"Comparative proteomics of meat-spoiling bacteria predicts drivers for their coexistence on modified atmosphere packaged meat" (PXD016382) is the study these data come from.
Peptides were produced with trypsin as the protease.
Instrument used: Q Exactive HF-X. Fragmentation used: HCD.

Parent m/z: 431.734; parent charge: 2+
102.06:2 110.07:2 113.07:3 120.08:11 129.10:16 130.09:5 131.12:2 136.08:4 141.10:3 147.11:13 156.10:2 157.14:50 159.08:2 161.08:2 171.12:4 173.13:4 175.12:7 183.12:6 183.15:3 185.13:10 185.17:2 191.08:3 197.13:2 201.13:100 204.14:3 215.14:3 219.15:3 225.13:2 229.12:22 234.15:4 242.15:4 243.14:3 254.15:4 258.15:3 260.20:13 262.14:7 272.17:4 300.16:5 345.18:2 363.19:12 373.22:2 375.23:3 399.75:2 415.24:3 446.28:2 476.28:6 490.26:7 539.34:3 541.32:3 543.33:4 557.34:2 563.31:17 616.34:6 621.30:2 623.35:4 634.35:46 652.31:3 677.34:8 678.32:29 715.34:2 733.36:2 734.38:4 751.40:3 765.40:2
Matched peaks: 147.11 -> y1 +K | 262.14 -> y2 +D | 363.19 -> y3 +T | 476.28 -> y4 +L | 563.31 -> y5 +S | 634.35 -> y6 +A | 229.12 -> b2 +DL | 300.16 -> b3 +A | 129.10 -> y1-H2O | 130.09 -> y1-NH3 | 345.18 -> y3-H2O | 616.34 -> y6-H2O | 201.13 -> a2 | 272.17 -> a3 | 157.14 -> int(LA-CO) | 159.08 -> int(AS) | 185.13 -> int(LA) | 197.13 -> int(LT-H2O) | 215.14 -> int(LT)
Leading candidate: DLASLTDK (confidence 0.99)
Chemical formula: C36H63N9O15 | Explained intensity: 64% | Residues whose order the peaks leave open: D1-L2